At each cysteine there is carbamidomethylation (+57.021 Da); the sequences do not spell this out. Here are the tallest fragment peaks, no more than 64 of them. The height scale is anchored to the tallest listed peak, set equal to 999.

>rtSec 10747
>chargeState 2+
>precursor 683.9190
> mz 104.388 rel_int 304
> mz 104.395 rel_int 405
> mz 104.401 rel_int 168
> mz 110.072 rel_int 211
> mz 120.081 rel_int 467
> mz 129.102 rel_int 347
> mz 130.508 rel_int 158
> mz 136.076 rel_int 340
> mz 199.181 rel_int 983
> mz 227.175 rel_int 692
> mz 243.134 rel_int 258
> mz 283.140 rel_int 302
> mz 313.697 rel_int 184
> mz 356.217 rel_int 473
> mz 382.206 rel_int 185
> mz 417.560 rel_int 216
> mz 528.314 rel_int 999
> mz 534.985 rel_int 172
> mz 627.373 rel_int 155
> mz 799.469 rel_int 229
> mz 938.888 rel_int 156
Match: LIELVATVPANVK (0.90)
Molecular formula: C63H111N15O18
Monoisotopic mass: 1365.8232 Da
Bond coverage: 5 of 12
Stretches of unproven order: L4-V5, A6-T7, P9-K13
Assignments:
528.314,y5
627.373,y6
799.469,y8
227.175,b2
356.217,b3
129.102,y1-H2O
199.181,a2
243.134,int IE
283.140,int PAN
382.206,int VPAN

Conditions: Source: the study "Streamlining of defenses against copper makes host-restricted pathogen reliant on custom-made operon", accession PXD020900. Material from Bordetella bronchiseptica was analysed. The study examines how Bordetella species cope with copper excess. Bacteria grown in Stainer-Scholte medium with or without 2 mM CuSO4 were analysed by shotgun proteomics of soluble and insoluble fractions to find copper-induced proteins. Experimental condition: material: cells; medium: Stainer-Scholte medium. Cleavage enzyme: trypsin. Instrument used: Q Exactive.